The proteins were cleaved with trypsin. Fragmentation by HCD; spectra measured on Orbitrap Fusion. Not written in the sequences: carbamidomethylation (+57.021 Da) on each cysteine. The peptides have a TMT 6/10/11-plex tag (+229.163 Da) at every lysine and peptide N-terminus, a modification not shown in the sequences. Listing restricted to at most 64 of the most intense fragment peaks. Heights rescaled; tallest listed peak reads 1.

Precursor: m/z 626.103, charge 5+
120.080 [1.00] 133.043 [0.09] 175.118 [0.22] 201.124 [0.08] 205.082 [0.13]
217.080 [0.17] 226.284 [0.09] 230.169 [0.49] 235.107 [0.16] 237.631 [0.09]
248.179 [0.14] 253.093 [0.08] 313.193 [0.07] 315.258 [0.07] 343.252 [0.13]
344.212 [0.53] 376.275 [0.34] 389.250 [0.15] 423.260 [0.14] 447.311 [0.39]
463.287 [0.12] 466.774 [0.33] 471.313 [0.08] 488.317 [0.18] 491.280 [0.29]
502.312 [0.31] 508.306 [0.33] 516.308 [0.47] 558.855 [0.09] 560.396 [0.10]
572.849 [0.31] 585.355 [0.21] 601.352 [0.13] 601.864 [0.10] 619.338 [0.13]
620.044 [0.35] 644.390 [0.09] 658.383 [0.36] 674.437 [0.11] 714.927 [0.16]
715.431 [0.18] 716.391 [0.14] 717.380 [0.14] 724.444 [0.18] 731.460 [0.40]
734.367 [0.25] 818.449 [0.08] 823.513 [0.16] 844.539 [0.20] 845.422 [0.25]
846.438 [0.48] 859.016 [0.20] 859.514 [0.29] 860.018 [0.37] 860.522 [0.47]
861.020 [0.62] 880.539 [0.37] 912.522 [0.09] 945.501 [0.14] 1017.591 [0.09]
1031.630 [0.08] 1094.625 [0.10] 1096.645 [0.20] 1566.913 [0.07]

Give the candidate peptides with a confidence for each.
NFQDFDCQEHDIETTHGVVHVTIR
Reliability: 0.99

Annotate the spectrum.
immonium F = 120.080 | b1 = 344.212 | tag ion = 230.169 | y8 = 880.539 | b2 = 491.280 | b4 = 734.367 | y1 = 175.118 | y4 = 488.317 | y6 = 724.444 | y7 = 823.513 | y3 = 389.250 | b3 = 619.338 | a2 = 463.287 | immonium C(cam) = 133.043 | y9 = 1017.591 | y5++ = 313.193

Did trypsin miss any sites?
None.

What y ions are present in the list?
y1, y3, y4, y5, y6, y7, y8 and y9.

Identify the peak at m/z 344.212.
You are looking at b1 at m/z 344.212, which corresponds to the first residue (N), charge 1+.